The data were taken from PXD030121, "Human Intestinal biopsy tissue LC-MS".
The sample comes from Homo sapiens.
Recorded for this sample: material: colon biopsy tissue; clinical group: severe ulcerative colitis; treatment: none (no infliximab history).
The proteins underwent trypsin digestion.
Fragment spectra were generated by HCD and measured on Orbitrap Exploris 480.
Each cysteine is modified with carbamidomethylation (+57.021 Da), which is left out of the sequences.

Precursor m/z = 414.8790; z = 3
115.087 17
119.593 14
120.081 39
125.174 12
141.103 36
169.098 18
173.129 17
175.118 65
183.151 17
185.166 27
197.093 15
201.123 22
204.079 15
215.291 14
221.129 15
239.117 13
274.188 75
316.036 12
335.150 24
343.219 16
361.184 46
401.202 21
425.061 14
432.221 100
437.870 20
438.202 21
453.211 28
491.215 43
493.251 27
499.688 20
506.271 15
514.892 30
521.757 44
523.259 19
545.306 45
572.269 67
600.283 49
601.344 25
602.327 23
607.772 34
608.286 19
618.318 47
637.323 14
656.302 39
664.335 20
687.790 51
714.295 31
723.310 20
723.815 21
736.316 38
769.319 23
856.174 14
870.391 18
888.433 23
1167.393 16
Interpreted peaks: [(175.118, "y1 +R"), (274.188, "y2 +V"), (664.335, "y5 +FQD"), (401.202, "y6²⁺ +H"), (888.433, "y7 +S"), (493.251, "y8²⁺ +P"), (521.757, "y9²⁺ +G"), (201.123, "b2 +VT"), (173.129, "a2"), (120.081, "imm F")]
Sequence: VTGPSHFQDVR 0.99
Backbone bonds with an ion: 7 of 10 | Protein: NADPH-dependent diflavin oxidoreductase 1 (NDOR1, Q9UHB4) | Position in protein: 219-229 | Organism: Homo sapiens | Measured neutral mass: 1241.615 Da